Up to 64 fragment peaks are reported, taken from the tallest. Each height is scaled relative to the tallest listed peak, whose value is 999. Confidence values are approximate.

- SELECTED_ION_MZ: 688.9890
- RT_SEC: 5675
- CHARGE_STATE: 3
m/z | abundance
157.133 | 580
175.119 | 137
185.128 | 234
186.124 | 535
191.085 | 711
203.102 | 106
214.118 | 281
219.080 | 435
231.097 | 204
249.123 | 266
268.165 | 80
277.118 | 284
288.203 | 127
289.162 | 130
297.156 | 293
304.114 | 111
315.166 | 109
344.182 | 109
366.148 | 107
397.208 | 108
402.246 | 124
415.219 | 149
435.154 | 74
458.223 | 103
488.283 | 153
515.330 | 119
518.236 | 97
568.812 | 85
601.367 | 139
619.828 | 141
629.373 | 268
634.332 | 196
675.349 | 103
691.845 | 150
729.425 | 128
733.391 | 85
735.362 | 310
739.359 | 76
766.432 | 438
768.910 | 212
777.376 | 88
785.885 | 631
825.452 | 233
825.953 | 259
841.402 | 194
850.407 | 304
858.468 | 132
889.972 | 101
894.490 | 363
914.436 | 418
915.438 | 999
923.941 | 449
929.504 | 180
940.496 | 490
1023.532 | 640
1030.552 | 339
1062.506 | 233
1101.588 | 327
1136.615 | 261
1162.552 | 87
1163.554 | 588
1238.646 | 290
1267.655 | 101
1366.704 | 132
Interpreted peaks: 175.12 (y(1)) | 289.16 (y(2)) | 402.25 (y(3)) | 515.33 (y(4)) | 629.37 (y(5)) | 766.43 (y(6)) | 894.49 (y(7)) | 1023.53 (y(8)) | 1136.62 (y(9)) | 568.81 (y(9)++) | 735.36 (y(12)++) | 785.89 (y(13)++) | 850.41 (y(14)++) | 923.94 (y(15)++) | 219.08 (b(2)) | 366.15 (b(3)) | 777.38 (y(13)-NH3++) | 841.40 (y(14)-H2O++) | 191.09 (a(2)) | 203.10 (internal ET-CO) | 231.10 (internal ET) | 249.12 (internal FE-CO) | 277.12 (internal FE) | 435.15 (internal TADM(ox))
Plausible peptides:
- SMFETADM(ox)IEQHNLLNR, 99%
Molecular formula: C86H137N25O30S2
Calculated mass: 2063.9405 Da
Error: +2.3 ppm
Intensity explained: 42%
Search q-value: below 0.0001
Probably mixed in: AITELAVQHATAEQIAELR, charge 3, m/z 688.71; its peaks: 185.13 (b(2)) | 288.20 (y(2)) | 415.22 (b(4)) | 488.28 (y(4)) | 601.37 (y(5)) | 729.43 (y(6)) | 858.47 (y(7)) | 929.50 (y(8)) | 1030.55 (y(9)) | 1101.59 (y(10)) | 1238.65 (y(11)) | 1366.70 (y(12))

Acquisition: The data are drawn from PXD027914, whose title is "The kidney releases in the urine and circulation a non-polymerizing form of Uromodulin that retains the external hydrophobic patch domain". Sample details: organism: Homo sapiens; method: Orbitrap Fusion Lumos, trypsin digest, EThcD. Digest: trypsin. The data were collected using HCD fragmentation.